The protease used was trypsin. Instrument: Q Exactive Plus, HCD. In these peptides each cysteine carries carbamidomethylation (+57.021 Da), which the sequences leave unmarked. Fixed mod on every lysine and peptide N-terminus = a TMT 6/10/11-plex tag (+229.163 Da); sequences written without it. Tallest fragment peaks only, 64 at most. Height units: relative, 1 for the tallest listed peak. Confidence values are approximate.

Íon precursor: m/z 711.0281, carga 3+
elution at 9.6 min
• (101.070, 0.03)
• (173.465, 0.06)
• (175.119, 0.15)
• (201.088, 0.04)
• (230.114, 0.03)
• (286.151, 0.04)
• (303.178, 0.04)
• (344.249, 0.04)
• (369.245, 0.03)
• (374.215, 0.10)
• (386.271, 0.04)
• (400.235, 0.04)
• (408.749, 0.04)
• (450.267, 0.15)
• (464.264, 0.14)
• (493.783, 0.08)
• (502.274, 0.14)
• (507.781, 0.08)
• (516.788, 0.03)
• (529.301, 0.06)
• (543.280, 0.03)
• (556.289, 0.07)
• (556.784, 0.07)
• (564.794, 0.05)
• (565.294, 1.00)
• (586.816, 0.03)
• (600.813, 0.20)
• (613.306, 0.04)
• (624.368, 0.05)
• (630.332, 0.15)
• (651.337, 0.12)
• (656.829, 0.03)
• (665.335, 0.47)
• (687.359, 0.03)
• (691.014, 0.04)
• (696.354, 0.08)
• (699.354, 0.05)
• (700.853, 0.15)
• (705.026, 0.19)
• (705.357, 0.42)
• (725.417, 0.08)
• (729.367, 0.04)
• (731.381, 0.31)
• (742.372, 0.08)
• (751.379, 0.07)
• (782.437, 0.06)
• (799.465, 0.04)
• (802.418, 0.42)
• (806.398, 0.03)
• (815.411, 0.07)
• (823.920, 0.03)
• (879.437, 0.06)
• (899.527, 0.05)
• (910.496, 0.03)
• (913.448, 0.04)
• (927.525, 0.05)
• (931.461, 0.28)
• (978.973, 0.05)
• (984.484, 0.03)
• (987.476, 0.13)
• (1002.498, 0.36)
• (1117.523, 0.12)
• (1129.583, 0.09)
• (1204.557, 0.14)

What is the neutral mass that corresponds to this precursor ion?
The expression (m/z − 1.00728) × 3 evaluates to 2130.062 Da.

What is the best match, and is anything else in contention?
{"RPTGTGQSDAEATQQAQR": "99%"}

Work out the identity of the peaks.
101.070: imm(Q)
175.119: y1
201.088: int. AE
230.114: int. TQ
286.151: y2-17
303.178: y2
374.215: y3
386.271: b1
400.235: b6^2+
464.264: b7^2+
502.274: y4
507.781: b8^2+
556.289: b9-18^2+
556.784: b9-17^2+
565.294: b9^2+
600.813: b10^2+
613.306: y5-17
624.368: b4-17
630.332: y5
665.335: b11^2+
700.853: b12^2+
705.026: parent-18^3+
705.357: parent-17^3+
725.417: b5-17
731.381: y6
742.372: b13-18^2+
751.379: b13^2+
782.437: b6-17
799.465: b6
802.418: y7
806.398: b14-18^2+
815.411: b14^2+
879.437: b15^2+
899.527: a7
910.496: b7-17
913.448: y8-18
927.525: b7
931.461: y8
984.484: y9-18
1002.498: y9
1117.523: y10
1129.583: b9
1204.557: y11

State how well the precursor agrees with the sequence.
Theory gives m/z 711.0278; the error is then +0.4 ppm.

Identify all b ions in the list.
b1, b6, b7, b8, b9, b10, b11, b12, b13, b14 and b15.